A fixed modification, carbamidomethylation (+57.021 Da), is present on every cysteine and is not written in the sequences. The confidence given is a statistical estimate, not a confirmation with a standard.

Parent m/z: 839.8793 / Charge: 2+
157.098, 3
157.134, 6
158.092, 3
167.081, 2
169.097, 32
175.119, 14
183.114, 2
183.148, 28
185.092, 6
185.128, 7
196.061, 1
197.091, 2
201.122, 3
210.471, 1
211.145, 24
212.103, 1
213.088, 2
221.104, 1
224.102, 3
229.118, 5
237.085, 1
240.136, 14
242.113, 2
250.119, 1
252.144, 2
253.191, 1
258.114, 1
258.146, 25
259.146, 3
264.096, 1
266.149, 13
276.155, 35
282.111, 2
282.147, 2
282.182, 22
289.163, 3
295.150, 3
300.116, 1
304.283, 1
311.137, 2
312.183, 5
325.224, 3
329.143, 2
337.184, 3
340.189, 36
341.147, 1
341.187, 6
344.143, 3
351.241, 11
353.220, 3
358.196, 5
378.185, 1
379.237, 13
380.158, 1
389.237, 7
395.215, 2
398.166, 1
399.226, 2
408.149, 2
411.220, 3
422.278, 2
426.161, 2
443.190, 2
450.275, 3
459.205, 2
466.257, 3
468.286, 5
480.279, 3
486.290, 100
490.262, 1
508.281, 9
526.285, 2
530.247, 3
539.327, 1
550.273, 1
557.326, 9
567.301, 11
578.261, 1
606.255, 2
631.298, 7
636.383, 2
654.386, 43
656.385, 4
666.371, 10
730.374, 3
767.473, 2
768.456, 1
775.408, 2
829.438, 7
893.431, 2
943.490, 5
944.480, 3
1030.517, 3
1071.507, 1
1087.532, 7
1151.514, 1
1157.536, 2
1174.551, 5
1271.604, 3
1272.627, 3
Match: LDDPSGSNYVTAM[Oxidation]HR (90%)
Formula: C69H107N21O26S
Explained intensity: 14%
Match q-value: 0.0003
Taxon: Homo sapiens
Measured neutral mass: 1677.744 Da
Interpreted peaks: y_1 (175.12), y_5-CH4SO (567.30), y_6-CH4SO (666.37), y_5 (631.30), y_10-CH4SO (1087.53), y_11-CH4SO (1174.55), y_2 (312.18), b_2 (229.12), b_3 (344.14), y_6 (730.37), y_2-NH3 (295.15), a_2 (201.12), y_12-CH4SO (1271.60), y_1-NH3 (158.09), y_4 (530.25), y_3-CH4SO (395.22), y_3 (459.21), y_7 (893.43), y_10 (1151.51)

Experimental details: The biological source of the sample is Homo sapiens. The digest was prepared with trypsin. MS used: Q Exactive.